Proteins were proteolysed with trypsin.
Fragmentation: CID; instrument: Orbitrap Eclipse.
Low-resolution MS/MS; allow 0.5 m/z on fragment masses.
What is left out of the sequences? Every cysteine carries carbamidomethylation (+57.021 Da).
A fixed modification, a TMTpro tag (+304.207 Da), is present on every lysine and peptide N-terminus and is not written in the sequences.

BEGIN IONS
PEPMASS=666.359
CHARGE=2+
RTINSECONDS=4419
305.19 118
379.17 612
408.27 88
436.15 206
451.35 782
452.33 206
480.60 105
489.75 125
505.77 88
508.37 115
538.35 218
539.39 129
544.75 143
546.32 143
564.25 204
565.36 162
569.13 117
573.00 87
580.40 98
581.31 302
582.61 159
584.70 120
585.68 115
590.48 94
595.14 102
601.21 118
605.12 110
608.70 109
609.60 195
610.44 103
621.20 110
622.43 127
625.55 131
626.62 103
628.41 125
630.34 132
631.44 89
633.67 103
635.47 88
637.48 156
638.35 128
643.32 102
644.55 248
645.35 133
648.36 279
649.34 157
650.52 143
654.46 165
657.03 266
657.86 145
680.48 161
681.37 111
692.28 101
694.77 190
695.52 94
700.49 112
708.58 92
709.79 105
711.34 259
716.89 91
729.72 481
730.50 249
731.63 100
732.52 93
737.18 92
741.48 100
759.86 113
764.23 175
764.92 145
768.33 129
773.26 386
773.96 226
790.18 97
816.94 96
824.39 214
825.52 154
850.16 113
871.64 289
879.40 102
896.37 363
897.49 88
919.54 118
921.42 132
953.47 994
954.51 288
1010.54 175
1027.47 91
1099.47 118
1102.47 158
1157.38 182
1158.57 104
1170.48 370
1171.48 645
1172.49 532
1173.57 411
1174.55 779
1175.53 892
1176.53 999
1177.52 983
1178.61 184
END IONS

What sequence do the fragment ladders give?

With a charge of 2+, the precursor at m/z 666.359 amounts to 1330.703 Da as a neutral molecule.

Reading from the C-terminal end, the y series starts at water plus a proton (19.018):
y? 379.17: +360.15 = an unread stretch
y? 621.20: +242.03 = a gap that may be E + L/I, or N + Q (this step gives no order)
y? 768.33: +147.13 = F
y? 896.37: +128.04 = Q
From the last y ion up to MH+: 435.34 = M with the terminal +304.21

b series | from N-terminus | start H+ (1.007):
b1 436.15: +435.14 = M with the terminal +304.21
b2 564.25: +128.10 = Q
b3 711.34: +147.09 = F
b4 824.39: +113.05 = L/I
b5 953.47: +129.08 = E
b6 1010.54: +57.07 = G
Last b -> MH+ - H2O (whole peptide): 303.16 = a gap that may be F + R, or M(+15.99) + R (this step gives no order)

These singly charged ions give only part of the sequence: MQFLEG<303.16>. Mass does not tell L from I, so L stands for either.

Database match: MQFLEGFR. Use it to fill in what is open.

303.16: FR, 303.170 by calculation
Its calculated mass is 1330.703 Da, and the precursor gives 1330.703.

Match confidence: 99%
Annotated peaks:
m/z 379.17: y3
m/z 408.27: a1
m/z 436.15: b1
m/z 546.32: b2-H2O
m/z 564.25: b2
m/z 621.20: y5
m/z 711.34: b3
m/z 768.33: y6
m/z 824.39: b4
m/z 879.40: y7-NH3
m/z 896.37: y7
m/z 897.49: y7 M+1
m/z 953.47: b5
m/z 954.51: b5 M+1
m/z 1010.54: b6